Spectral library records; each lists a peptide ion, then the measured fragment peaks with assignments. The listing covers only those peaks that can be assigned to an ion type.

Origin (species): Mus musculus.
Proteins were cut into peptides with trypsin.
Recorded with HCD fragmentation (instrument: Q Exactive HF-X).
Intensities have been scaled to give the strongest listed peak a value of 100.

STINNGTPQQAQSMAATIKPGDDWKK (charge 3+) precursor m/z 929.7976
    226.118 ... 11 internal-PQ
    284.161 ... 16 b3-18
    354.176 ... 10 internal-PQQ
    461.285 ... 16 y3
    570.251 ... 7 b6-17
    576.311 ... 13 y4
    670.314 ... 7 b7-18
    699.305 ... 10 internal-PGDDWK
    827.395 ... 7 y7-18
    845.413 ... 50 y7
    973.520 ... 21 y8
    1002.000 ... 7 y18^2
    1042.015 ... 22 y19-17^2
    1050.528 ... 100 y19^2
    1086.588 ... 7 y9
    1101.047 ... 10 y20^2
    1129.560 ... 43 y21^2
    1186.584 ... 11 y22^2
    1243.615 ... 7 y23^2
    1258.658 ... 12 y11
    1329.715 ... 10 y12
Chance of being right: 99%